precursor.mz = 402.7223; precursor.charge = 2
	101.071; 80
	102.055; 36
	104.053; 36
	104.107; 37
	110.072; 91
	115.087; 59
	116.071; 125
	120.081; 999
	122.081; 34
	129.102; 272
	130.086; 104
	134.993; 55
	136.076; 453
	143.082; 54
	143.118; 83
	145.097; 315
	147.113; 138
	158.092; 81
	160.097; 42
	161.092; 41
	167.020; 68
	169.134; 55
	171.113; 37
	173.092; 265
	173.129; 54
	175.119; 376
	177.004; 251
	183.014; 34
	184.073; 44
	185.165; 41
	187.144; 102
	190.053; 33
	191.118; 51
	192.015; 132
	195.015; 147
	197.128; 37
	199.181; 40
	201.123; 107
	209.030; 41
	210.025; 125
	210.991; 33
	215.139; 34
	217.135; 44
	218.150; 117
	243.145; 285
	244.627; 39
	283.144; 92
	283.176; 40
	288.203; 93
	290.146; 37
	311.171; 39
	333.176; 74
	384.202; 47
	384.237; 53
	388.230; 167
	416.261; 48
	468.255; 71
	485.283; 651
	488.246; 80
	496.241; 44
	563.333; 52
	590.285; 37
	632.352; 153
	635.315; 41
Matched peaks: 175.119 = y1 +R, 388.230 = y4 +GGV, 485.283 = y5 +P, 243.145 = y5++, 632.352 = y6 +F, 173.092 = b2 +TA, 158.092 = y1-NH3, 468.255 = y5-NH3, 145.097 = a2, 311.171 = int. PGGV, 120.081 = imm(F)
Candidates:
* TAFPGGVR (95%)
Chemical formula: C36H57N11O10
Theoretical neutral mass: 803.4290 Da
Precursor mass error: +1.3 ppm
Stretches of unproven order: T1-A2, G5-V7

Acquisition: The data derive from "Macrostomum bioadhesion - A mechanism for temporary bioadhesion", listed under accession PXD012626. Material from Macrostomum lignano was analysed. Recorded for this sample: strain: DV1. Peptides were produced with trypsin as the protease. Fragmentation by HCD; spectra measured on Q Exactive.